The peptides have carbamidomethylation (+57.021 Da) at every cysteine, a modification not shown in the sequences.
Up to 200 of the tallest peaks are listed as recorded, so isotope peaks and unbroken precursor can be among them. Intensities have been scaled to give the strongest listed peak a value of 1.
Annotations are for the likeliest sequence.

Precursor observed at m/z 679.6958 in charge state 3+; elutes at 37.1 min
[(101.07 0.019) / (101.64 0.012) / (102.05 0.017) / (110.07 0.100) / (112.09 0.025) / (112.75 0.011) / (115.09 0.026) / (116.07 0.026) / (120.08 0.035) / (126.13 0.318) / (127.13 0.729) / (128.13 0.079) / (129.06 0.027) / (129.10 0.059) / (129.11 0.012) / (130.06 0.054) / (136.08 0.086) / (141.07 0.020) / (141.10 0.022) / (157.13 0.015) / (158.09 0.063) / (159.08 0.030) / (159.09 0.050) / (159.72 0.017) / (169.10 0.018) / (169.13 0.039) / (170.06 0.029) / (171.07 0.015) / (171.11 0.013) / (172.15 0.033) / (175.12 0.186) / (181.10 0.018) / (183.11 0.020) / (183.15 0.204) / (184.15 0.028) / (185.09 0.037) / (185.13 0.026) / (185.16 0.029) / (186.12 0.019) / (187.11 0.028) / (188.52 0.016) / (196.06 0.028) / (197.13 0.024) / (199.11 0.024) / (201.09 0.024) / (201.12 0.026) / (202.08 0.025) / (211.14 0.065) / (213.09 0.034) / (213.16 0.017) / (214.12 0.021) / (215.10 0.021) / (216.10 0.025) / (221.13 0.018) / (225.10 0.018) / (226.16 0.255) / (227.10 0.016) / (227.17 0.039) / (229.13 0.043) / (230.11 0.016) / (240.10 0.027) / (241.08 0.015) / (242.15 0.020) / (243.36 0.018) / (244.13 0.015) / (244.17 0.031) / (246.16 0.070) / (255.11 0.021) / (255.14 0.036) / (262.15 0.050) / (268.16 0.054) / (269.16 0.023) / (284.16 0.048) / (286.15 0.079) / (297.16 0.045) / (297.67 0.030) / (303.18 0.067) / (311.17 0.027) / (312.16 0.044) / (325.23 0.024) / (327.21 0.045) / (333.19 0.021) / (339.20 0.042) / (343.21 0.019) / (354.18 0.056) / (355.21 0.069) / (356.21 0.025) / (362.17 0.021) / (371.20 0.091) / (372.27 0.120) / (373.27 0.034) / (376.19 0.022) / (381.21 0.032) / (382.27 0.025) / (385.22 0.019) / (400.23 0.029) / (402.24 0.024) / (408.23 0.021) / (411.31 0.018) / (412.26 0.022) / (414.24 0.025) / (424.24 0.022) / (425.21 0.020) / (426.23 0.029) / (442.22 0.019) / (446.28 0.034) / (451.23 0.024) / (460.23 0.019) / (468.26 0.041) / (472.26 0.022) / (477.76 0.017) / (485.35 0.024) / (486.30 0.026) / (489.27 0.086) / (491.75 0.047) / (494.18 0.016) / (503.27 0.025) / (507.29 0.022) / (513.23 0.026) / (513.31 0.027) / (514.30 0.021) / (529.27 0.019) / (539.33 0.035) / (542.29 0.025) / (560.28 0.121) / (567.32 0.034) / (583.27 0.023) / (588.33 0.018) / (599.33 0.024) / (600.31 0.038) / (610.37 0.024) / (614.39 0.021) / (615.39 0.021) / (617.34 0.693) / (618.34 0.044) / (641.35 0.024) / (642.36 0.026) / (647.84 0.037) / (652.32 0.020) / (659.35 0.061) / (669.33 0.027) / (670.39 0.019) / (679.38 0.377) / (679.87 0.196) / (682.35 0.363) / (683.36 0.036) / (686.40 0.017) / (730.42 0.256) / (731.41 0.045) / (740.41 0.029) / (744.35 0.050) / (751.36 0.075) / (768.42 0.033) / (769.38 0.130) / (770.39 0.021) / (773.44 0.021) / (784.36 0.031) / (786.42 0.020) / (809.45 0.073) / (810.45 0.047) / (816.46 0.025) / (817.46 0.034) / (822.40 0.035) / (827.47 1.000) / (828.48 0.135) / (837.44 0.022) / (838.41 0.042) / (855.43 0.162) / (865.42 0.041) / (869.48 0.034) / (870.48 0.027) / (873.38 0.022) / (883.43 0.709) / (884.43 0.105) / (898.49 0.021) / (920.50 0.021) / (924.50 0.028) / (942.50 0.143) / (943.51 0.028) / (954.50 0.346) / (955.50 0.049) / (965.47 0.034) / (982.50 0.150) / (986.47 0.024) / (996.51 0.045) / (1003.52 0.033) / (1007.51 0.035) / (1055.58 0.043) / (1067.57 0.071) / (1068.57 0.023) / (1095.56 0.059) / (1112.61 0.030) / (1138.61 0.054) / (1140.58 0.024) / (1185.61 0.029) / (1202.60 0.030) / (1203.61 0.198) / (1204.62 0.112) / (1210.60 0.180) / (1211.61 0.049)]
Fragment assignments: y1 +R (175.12) | y2 +A (246.16) | y3 +G (303.18) | y4 +V (402.24) | y5 +S (489.27) | y7 +GA (617.34) | y8 +I (730.42) | y9 +P (827.47) | y9(2+) (414.24) | y10 +D (942.50) | y11 +L (1055.58) | b2 +VD (215.10) | b3 +R (371.20) | b4 +P (468.26) | b5 +V (567.32) | b6 +D (682.35) | b7 +S (769.38) | b8 +N (883.43) | b8(2+) (442.22) | b9 +V (982.50) | b9(2+) (491.75) | b11 +LD (1210.60) | y1-NH3 (158.09) | y2-NH3 (229.13) | y3-NH3 (286.15) | y4-NH3 (385.22) | y5-NH3 (472.26) | y7-H2O (599.33) | y7-NH3 (600.31) | y9-H2O (809.45) | b3-NH3 (354.18) | b4-NH3 (451.23) | b7-H2O (751.36) | b7-H2O(2+) (376.19) | b8-H2O (865.42) | b9-NH3 (965.47) | a2 (187.11) | a3 (343.21) | a5 (539.33) | a8 (855.43) | a9 (954.50) | internal GA-CO (101.07) | internal GA (129.06) | internal AS-H2O (141.07) | internal AS (159.08) | internal PV-CO (169.13) | internal IG (171.11) | internal PI-CO (183.15) | internal DP-CO (185.09) | internal VL-CO (185.16) | internal NV-CO (186.12) | internal PV (197.13) | internal SN (202.08) | internal PI (211.14) | internal DP (213.09) | internal VL (213.16) | internal NV (214.12) | internal GAS (216.10) | internal IGA (242.15) | internal SVG (244.13) | internal PIG (268.16) | internal PVD (312.16) | internal PIGA (339.20) | internal PIGAS (426.23) | internal PVDSN (513.23) | imm. R-NH3 (112.09) | internal PI-CO isotope (184.15) | y7 isotope (618.34) | b6 isotope (683.36) | b7 isotope (770.39) | y9-H2O isotope (810.45) | y9 isotope (828.48) | b8 isotope (884.43) | y10 isotope (943.51) | a9 isotope (955.50) | b11 isotope (1211.61)
Candidate: VDRPVDSNVLDPIGASVGAR
ID confidence: firm, 99%
PTMs: none | Calculated monoisotopic mass: 2036.0651 Da | Precursor mass error: +0.2 ppm | Cleavages seen: 17 of 19 | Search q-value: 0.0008 | Protein: D-3-phosphoglycerate dehydrogenase (KCV87_25830, A0AA45L3R7) | Organism: Actinosynnema pretiosum | Order not shown by the fragments: V1-D2, G14-A15

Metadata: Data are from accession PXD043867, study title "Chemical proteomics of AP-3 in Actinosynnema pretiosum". Organism(s): Actinosynnema pretiosum. Mycelial lysate incubated with probe, UV 365 nm crosslinking, click to biotin-azide, streptavidin enrichment, on-bead trypsin digestion, TMT 126 (dead-YNE) / 127 (QG-YNE) labelling; nanoLC PepMap C18, Orbitrap Fusion Lumos. Conditions of this sample: strain: ATCC 31280; material: mycelium cell lysate; genotype: wild type; extract: photoaffinity probe pull-down, streptavidin enrichment; tmt mix: dead-YNE control probe (126) and QG-YNE AP-3 probe (127). Cleavage enzyme: trypsin. The mass spectrometer used was Orbitrap Fusion Lumos, with HCD as the fragmentation method.